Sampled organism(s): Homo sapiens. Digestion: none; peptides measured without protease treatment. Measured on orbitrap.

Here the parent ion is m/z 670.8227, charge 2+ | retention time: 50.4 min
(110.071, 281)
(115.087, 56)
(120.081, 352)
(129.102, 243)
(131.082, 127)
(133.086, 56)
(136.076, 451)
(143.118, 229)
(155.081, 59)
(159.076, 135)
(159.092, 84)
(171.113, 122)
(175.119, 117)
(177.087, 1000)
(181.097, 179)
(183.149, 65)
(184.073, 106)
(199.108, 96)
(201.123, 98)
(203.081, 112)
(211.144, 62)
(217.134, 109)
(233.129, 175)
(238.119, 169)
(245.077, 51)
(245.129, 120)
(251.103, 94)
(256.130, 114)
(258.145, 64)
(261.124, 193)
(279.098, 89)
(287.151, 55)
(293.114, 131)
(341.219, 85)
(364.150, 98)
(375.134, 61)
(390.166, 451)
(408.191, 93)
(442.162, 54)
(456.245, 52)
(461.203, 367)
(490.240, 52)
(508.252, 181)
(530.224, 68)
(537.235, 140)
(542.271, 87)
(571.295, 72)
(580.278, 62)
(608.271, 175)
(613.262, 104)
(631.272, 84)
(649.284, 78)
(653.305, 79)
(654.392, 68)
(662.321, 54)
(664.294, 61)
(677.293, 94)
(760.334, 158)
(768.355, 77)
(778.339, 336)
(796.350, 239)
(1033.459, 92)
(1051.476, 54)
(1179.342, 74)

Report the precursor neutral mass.
M = (m/z − 1.00728) × 2 = 1339.631 Da.

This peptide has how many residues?
Its length is 13 residues.

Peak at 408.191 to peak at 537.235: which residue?
The match is glutamate (E): gap 129.044, residue mass 129.043.

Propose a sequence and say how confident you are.
FPYEASTPTGISA
Probability: 99%
Other candidates: none

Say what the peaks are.
120.081  imm(F)
136.076  imm(Y)
159.076  y2-H2O
177.087  y2
217.134  a2
238.119  PTG-H2O internal
245.129  b2
256.130  PTG internal
258.145  GIS internal
364.150  YEA internal
390.166  PYE internal
408.191  b3
456.245  PTGIS internal
461.203  PYEA internal
537.235  b4
580.278  a5
608.271  b5
649.284  PYEAST internal
677.293  b6-H2O
768.355  a7
778.339  b7-H2O
796.350  b7
1033.459  b10-H2O
1051.476  b10

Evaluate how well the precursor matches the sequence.
The calculated m/z is 670.8221, so the error is +0.9 ppm.

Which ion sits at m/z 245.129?
m/z 245.129 is assigned as b2, that is, the first 2 residues (FP), charge 1+.

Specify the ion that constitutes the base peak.
Peak at m/z 177.087, assigned y2: the last 2 residues (SA), charge 1+.